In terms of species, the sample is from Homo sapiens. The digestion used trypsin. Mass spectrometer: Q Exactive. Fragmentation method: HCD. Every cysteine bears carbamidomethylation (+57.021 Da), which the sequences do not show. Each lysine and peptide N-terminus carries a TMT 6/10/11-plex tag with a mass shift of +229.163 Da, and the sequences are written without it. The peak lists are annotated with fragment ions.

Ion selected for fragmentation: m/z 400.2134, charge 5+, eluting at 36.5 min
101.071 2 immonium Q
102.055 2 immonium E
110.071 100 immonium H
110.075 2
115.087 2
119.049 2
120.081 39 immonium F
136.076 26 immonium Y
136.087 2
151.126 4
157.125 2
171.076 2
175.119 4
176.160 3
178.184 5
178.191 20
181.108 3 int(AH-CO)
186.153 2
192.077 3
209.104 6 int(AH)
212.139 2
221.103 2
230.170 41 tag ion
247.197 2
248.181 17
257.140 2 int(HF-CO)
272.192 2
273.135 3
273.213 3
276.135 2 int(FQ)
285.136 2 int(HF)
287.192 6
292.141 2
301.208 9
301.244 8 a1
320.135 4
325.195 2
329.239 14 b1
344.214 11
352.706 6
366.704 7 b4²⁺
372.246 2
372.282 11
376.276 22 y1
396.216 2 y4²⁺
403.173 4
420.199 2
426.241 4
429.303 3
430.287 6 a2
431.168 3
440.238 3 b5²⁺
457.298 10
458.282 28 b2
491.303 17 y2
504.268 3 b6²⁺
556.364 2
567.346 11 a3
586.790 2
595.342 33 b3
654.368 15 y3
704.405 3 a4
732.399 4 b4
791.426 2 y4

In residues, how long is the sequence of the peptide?
Length: 12 residues.

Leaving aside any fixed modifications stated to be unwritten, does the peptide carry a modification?
Nope.

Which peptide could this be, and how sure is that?
VEHHFQQAHYDK (confident, 99%)

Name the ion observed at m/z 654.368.
m/z 654.368 is assigned as y3, that is, the last 3 residues (YDK), charge 1+.

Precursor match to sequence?
That is an error of -0.7 ppm, since the calculated m/z is 400.2137.

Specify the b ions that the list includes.
b1, b2, b3, b4, b5 and b6.